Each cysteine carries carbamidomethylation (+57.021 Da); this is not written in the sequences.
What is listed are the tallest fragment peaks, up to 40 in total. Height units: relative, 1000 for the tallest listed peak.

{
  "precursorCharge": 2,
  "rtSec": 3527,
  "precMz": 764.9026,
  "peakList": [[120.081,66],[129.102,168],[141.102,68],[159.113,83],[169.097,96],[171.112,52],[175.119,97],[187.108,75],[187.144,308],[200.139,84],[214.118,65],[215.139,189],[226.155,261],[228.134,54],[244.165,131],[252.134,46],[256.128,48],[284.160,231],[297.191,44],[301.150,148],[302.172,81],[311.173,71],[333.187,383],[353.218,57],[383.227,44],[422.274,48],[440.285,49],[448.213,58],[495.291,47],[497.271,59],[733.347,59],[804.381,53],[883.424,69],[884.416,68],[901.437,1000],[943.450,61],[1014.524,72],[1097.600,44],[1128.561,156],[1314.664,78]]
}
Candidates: {"TLSVNIPAGVEDGTR": "almost certain, 99%"}
Modified residues: none
Mass error: +0.9 ppm
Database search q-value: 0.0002
Assignments: 141.102 is internal-PA-CO, 159.113 is internal-SV-CO, 169.097 is internal-PA, 175.119 is y(1), 187.108 is internal-SV, 187.144 is a(2), 200.139 is internal-NI-CO, 214.118 is internal-VN, 215.139 is b(2), 228.134 is internal-NI, 284.160 is b(3)-H2O, 301.150 is internal-SVN, 302.172 is b(3), 333.187 is y(3), 383.227 is b(4)-H2O, 448.213 is y(4), 497.271 is b(5)-H2O, 733.347 is y(7), 804.381 is y(8), 883.424 is y(9)-H2O, 884.416 is y(9)-NH3, 901.437 is y(9), 1014.524 is y(10), 1128.561 is y(11), 1314.664 is y(13)

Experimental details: Sample origin: Hyphomicrobium sp. MC8b. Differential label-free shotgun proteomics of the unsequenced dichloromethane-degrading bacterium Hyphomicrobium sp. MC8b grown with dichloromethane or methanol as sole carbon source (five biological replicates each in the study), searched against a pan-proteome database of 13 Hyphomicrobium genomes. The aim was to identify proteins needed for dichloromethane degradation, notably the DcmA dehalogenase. Sample conditions: strain: MC8b; material: cells; medium: mineral minimal medium; time: exponential phase; genome: PRJEB40967. Proteins were cut into peptides with trypsin. Instrument: Q Exactive HF.